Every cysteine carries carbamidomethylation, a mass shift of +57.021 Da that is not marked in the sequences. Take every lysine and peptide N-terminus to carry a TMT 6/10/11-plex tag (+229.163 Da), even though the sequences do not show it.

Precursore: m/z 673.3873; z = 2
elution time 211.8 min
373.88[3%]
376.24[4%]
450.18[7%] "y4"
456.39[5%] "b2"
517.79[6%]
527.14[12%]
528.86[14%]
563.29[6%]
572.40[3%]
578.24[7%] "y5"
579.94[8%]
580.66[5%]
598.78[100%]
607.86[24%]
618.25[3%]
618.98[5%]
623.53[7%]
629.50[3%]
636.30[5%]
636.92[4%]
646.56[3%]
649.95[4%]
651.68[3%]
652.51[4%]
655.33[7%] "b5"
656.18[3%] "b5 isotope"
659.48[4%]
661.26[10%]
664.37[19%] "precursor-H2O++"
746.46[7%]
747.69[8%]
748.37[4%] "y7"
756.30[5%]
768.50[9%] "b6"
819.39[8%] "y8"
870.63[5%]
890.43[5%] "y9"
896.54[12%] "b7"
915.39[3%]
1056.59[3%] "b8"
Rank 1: LLAAGLQCSAL (confident)
PTMs: only the fixed ones | Elemental formula: C56[13C]4H105N14[15N]O17S | Calculated mass: 1344.7638 Da | Source protein: Cysteine sulfinic acid decarboxylase (Csad, Q64611) | Location: 306-316 | Precursor neutral mass: 1344.760 Da | Cleavage: one end was not made by the enzyme | Stretches of unproven order: L1-L2, S9-L11

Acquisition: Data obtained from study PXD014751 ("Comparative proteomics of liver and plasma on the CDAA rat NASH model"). The sample was taken from Rattus norvegicus. Sample conditions: strain: Han Wistar (RjHan:WI); time: 12 weeks on diet; diet: CDAA and CSAA animals mixed in one TMT plex. For digestion, trypsin was used. The mass spectrometer used was Orbitrap Fusion Lumos, with CID as the fragmentation method. Fragment masses are of low resolution, good to about 0.5 m/z.